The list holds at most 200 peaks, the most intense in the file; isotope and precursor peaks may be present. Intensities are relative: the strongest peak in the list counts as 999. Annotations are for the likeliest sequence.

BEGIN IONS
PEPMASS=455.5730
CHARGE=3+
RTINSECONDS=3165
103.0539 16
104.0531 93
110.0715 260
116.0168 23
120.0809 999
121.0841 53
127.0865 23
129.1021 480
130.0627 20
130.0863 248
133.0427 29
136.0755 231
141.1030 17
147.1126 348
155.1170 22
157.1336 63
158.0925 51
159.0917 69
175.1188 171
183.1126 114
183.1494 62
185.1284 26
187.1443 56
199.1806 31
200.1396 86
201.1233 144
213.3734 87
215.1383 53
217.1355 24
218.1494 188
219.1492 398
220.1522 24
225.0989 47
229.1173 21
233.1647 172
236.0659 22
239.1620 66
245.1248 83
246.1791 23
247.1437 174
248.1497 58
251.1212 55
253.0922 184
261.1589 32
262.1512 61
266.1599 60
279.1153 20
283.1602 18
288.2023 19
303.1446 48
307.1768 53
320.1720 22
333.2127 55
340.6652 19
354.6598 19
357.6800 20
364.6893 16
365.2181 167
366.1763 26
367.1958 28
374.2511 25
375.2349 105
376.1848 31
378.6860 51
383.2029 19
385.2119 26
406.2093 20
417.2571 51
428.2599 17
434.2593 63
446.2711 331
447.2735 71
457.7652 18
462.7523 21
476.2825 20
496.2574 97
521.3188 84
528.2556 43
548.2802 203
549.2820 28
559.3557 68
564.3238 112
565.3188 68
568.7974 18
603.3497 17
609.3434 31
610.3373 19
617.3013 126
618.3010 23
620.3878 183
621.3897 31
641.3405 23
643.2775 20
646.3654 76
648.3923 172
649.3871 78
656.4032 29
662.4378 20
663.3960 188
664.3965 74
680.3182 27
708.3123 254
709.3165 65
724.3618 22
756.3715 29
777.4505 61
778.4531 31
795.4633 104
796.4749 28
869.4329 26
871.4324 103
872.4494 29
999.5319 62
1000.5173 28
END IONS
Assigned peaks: 147.1126 y1, 218.1494 y2, 365.2181 y3, 183.1126 y3^2, 496.2574 y4, 609.3434 y5, 724.3618 y6, 871.4324 y7, 999.5319 y8, 568.7974 y9^2, 229.1173 b2, 366.1763 b3, 641.3405 b5, 756.3715 b6, 378.6860 b6^2, 129.1021 y1-18, 130.0863 y1-17, 200.1396 y2-18, 617.3013 y10-18^2, 201.1233 a2, 376.1848 internal-FDL, 528.2556 internal-DHKF, 104.0531 imm M, 110.0715 imm H, 120.0809 imm F, 121.0841 imm F 13C
Shortlist:
- LDHKFDLMFAK: 99%
Chemical formula: C64H97N15O16S
Calculated mass: 1363.6958 Da
Explained intensity: 40%
Order taken from the database: L1-D2

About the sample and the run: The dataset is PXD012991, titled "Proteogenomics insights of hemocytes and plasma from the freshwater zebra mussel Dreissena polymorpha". Derived from Dreissena polymorpha. The protease used was trypsin. Spectra were acquired on Q Exactive.